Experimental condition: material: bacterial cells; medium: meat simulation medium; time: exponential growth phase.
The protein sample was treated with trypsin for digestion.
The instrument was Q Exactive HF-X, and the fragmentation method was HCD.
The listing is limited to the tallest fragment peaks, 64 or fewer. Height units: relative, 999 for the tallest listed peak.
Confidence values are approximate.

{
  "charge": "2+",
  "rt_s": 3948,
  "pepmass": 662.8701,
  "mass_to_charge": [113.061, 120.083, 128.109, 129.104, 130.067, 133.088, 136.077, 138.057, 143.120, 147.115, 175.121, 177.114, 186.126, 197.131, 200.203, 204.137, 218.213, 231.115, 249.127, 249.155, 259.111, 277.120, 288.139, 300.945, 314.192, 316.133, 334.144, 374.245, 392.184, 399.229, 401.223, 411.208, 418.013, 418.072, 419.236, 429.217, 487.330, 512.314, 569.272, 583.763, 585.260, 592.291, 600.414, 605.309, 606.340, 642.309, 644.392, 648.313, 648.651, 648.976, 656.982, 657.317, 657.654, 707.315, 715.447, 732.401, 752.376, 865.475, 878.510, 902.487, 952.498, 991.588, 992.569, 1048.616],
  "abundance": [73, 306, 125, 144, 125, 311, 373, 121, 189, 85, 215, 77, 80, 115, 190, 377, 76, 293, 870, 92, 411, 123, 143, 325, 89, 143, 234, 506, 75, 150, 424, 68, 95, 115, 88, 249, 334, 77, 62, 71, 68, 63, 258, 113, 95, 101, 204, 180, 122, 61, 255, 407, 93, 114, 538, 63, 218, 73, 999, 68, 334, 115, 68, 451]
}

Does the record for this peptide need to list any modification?
None to report.

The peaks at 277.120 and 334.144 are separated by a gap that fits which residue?
A difference of 57.024 is observed; it matches glycine (G), residue mass 57.021.

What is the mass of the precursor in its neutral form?
Result 1323.726 Da; calc: (m/z − 1.00728) × 2.

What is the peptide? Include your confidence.
EFGLYDILGLGK - 0.99

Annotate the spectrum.
120.083: immonium F, 129.104: y(1)-H2O, 136.077: immonium Y, 147.115: y(1), 186.126: y(2)-H2O, 204.137: y(2), 249.127: a(2), 259.111: b(2)-H2O, 277.120: b(2), 316.133: b(3)-H2O, 334.144: b(3), 374.245: y(4), 392.184: int. LYD, 399.229: int. DILG, 429.217: b(4)-H2O, 487.330: y(5), 600.414: y(6), 707.315: b(6)-H2O, 715.447: y(7), 878.510: y(8), 991.588: y(9), 1048.616: y(10)

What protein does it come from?
FtsX-like permease family protein (KII88_05040, A0AB35FZZ5, Leuconostoc gelidum), residues 85 to 96; the same sequence is also encoded elsewhere (other genes: 2).